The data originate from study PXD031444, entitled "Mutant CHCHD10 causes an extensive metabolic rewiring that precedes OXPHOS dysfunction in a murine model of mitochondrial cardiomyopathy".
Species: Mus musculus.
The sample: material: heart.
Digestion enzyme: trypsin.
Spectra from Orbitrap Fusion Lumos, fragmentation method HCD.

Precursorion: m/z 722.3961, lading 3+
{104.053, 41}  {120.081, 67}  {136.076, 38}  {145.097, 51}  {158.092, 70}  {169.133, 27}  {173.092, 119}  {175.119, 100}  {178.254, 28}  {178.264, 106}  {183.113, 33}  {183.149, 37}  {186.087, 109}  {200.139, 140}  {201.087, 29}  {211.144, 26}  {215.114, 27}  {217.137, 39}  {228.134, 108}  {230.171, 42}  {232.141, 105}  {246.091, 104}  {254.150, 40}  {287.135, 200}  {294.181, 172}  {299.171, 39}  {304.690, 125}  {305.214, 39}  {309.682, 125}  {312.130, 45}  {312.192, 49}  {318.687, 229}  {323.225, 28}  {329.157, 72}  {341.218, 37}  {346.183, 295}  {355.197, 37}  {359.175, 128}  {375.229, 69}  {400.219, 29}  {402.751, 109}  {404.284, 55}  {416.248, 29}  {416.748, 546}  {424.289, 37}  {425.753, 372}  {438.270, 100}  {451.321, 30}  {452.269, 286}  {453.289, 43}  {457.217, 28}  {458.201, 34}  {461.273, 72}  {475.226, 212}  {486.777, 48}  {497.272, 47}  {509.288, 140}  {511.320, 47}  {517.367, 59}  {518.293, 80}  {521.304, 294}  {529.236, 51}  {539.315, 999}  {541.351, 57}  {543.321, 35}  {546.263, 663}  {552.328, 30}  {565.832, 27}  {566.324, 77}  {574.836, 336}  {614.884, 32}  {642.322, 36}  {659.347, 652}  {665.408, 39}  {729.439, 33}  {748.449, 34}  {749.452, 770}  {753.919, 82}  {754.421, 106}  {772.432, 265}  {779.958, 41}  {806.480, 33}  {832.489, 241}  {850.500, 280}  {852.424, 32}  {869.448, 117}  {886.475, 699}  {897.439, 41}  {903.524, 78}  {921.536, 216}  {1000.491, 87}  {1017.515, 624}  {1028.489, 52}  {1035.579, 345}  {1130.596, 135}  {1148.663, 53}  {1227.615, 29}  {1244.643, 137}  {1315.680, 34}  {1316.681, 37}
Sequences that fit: {"[TMTpro]-FSPLTANLMNLLAENGR": "99%"}
Modified residues: a TMTpro tag on the N-terminus; Formula: C89[13C]7H158N24[15N]2O28S; Calculated mass: 2164.1635 Da; Intensity explained: 71%; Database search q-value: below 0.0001; Protein: ATP synthase peripheral stalk subunit OSCP, mitochondrial (Atp5po, Q9DB20); Taxon: Mus musculus; Neutral mass: 2164.166 Da
Annotation: 539.315 b2, 749.452 b4, 886.475 y8, 546.263 y5, 659.347 y6, 1017.515 y9, 1035.579 b7, 346.183 y3, 521.304 b2-H2O, 850.500 b5, 772.432 y7, 832.489 b5-H2O, 921.536 b6, 475.226 y4, 287.135 internal TAN, 294.181 internal PLT-H2O, 200.139 internal NL-CO, 1244.643 y11, 1130.596 y10, 359.175 internal NLM, 173.092 internal TA, 869.448 y8-NH3, 186.087 internal AN, 228.134 internal NL, 754.421 y7-H2O, 232.141 y2, 246.091 internal MN, 175.119 y1, 1000.491 y9-NH3, 903.524 b6-H2O, 329.157 y3-NH3, 158.092 y1-NH3, 120.081 immonium F, 1148.663 b8, 529.236 y5-NH3, 145.097 internal TA-CO, 312.192 internal PLT, 511.320 a2, 497.272 internal PLTAN, 104.053 immonium M, 299.171 internal ANL, 305.214 whole tag, 183.149 internal PL-CO, 1316.681 y12 M+1, 424.289 a1, 341.218 internal NLL, 642.322 y6-NH3, 458.201 y4-NH3, 1315.680 y12, 400.219 internal LTAN, 201.087 internal AE, 1227.615 y11-NH3, 457.217 y4-H2O, 215.114 y2-NH3, 211.144 internal PL